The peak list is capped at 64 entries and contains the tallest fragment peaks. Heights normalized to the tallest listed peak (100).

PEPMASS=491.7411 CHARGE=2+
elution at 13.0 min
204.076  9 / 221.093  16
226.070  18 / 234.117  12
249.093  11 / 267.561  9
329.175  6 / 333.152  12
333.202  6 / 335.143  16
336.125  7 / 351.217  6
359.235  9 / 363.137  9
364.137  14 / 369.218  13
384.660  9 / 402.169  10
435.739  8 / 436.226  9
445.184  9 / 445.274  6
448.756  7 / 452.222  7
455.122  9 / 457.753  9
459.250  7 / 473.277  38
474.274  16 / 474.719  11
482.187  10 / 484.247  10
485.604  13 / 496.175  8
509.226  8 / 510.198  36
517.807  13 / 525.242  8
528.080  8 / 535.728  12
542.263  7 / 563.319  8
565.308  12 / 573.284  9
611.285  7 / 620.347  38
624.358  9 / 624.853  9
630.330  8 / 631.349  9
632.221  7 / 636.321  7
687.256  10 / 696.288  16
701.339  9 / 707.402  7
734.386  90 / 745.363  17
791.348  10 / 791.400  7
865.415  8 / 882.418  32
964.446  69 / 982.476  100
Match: (pyro)-QHNFNAIR
Reliability: almost certain
Mods: cyclisation to pyroglutamate on the N-terminus | Monoisotopic mass: 981.4781 Da | Mass error: -10.6 ppm | Precursor neutral mass: 981.468 Da | Order taken from the database: A6-R8
Assigned peaks:
204.076  9 [?] / 221.093  16 [?]
226.070  18 [?] / 234.117  12 [?]
249.093  11 [b_2] / 267.561  9 [?]
329.175  6 [?] / 333.152  12 [FNA internal]
333.202  6 [?] / 335.143  16 [a_3]
336.125  7 [?] / 351.217  6 [?]
359.235  9 [y_3] / 363.137  9 [b_3]
364.137  14 [?] / 369.218  13 [?]
384.660  9 [?] / 402.169  10 [?]
435.739  8 [?] / 436.226  9 [y_7²⁺]
445.184  9 [?] / 445.274  6 [?]
448.756  7 [?] / 452.222  7 [?]
455.122  9 [?] / 457.753  9 [?]
459.250  7 [?] / 473.277  38 [y_4]
474.274  16 [?] / 474.719  11 [?]
482.187  10 [?] / 484.247  10 [?]
485.604  13 [?] / 496.175  8 [?]
509.226  8 [?] / 510.198  36 [b_4]
517.807  13 [?] / 525.242  8 [?]
528.080  8 [?] / 535.728  12 [?]
542.263  7 [?] / 563.319  8 [?]
565.308  12 [?] / 573.284  9 [?]
611.285  7 [?] / 620.347  38 [y_5]
624.358  9 [?] / 624.853  9 [?]
630.330  8 [?] / 631.349  9 [?]
632.221  7 [?] / 636.321  7 [?]
687.256  10 [?] / 696.288  16 [?]
701.339  9 [?] / 707.402  7 [?]
734.386  90 [y_6] / 745.363  17 [?]
791.348  10 [?] / 791.400  7 [?]
865.415  8 [?] / 882.418  32 [?]
964.446  69 [?] / 982.476  100 [precursor]

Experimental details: Proteins were subjected to digestion with trypsin.